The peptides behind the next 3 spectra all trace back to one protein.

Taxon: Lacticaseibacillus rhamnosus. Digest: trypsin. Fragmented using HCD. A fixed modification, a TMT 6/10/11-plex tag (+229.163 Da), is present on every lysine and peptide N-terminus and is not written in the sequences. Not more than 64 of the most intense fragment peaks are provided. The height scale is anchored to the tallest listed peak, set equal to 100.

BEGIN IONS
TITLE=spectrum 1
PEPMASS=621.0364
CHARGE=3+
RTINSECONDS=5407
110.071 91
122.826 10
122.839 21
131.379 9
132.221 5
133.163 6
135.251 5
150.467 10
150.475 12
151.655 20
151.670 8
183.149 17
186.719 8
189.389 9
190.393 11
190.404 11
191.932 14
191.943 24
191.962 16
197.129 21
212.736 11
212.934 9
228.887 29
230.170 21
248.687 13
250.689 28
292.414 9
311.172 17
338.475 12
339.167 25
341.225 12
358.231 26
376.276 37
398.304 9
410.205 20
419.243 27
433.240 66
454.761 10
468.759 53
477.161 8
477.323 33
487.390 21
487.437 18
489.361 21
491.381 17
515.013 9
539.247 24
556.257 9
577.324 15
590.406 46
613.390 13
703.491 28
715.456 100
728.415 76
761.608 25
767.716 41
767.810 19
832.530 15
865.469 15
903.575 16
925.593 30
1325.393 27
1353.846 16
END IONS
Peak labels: 110.071 is immonium H, 230.170 is intact tag, 358.231 is y4++, 376.276 is y1+, 419.243 is int(HAPI), 433.240 is b7++, 468.759 is b8++, 489.361 is y2+, 613.390 is b5+, 715.456 is y4+, 728.415 is b6+, 865.469 is b7+, 925.593 is y6+
Ranking:
1) AAVAADHAPIPELK (0.99)

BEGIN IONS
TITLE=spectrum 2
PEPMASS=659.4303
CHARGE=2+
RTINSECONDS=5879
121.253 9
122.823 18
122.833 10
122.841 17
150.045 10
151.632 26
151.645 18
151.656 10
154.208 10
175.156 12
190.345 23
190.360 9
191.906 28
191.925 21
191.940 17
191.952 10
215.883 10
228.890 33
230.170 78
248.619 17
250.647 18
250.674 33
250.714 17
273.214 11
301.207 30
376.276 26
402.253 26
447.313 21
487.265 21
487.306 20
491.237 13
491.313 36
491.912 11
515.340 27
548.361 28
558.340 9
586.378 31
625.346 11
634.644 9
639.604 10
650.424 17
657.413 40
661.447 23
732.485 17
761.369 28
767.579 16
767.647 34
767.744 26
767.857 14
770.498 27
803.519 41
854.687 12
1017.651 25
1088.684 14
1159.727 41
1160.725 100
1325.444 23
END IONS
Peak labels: 230.170 is intact tag, 273.214 is a1+, 301.207 is b1+, 376.276 is y1+, 402.253 is b2+, 447.313 is y2+, 515.340 is b3+, 548.361 is y3+, 586.378 is b4+, 650.424 is precursor-H2O++, 657.413 is b5+, 661.447 is y4+, 732.485 is y5+, 770.498 is b6+, 803.519 is y6+, 1017.651 is y8+
Ranking:
1) ATIAALTAK (0.99)

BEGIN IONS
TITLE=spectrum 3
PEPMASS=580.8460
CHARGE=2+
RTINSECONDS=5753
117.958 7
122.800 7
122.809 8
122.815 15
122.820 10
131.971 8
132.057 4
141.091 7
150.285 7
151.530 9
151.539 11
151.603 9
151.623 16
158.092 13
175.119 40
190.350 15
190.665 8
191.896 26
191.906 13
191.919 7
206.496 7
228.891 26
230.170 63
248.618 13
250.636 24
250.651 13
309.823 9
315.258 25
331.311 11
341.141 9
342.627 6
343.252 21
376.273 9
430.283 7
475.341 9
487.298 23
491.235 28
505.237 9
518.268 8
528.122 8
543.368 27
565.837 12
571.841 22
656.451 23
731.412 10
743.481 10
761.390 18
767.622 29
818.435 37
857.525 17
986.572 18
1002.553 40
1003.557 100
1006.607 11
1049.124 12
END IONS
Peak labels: 158.092 is y1-NH3+, 175.119 is y1+, 230.170 is intact tag, 315.258 is a1+, 343.252 is b1+, 430.283 is b2+, 505.237 is y5+, 543.368 is b3+, 571.841 is precursor-H2O++, 656.451 is b4+, 731.412 is y7+, 743.481 is b5+, 818.435 is y8+, 857.525 is b7+, 986.572 is b8+
Ranking:
1) LSLLSGGER (0.99)

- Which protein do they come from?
  Chromosome partition protein Smc (smc, A0AAP7FYN8).

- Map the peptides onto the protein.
  ATIAALTAK (253-261), AAVAADHAPIPELK (954-967), LSLLSGGER (1083-1091).

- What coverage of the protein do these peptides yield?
  The covered part amounts to 32 of 1184 residues (3%).